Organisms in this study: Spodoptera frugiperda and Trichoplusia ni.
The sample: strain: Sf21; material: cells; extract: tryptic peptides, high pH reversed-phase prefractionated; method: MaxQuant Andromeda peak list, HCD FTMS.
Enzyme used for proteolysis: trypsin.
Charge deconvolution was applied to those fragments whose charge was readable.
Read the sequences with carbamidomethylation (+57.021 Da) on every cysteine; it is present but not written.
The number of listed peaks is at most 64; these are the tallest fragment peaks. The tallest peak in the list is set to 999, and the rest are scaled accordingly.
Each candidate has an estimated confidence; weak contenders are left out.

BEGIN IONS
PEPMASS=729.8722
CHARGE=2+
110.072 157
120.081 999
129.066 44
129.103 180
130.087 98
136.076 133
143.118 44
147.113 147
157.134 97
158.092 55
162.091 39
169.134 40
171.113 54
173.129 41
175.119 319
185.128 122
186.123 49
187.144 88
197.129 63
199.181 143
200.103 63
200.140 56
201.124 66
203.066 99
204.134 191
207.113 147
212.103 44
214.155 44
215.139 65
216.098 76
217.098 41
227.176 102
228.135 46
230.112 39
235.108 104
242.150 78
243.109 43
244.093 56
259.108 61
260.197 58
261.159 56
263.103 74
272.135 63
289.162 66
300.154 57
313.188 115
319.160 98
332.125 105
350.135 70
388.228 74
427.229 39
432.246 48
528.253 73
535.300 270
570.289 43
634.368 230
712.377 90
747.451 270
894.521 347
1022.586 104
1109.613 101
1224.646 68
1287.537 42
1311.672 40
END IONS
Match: FSDSQFLVFVNR (very high, 99%)
PTMs: none
Cleavages seen: 11 of 11
Observed mass: 1457.730 Da
Order taken from the database: none
Assignments: 120.08 immonium F, 894.52 y7, 175.12 y1, 535.30 y4, 747.45 y6, 634.37 y5, 207.11 a2, 332.13 b3-18, 235.11 b2, 1022.59 y8, 1109.61 y9, 203.07 SD internal, 216.10 SQ internal, 388.23 y3, 350.14 b3, 1224.65 y10, 289.16 y2, 272.14 y2-17, 261.16 FL internal, 158.09 y1-17, 217.10 b2-18, 1311.67 y11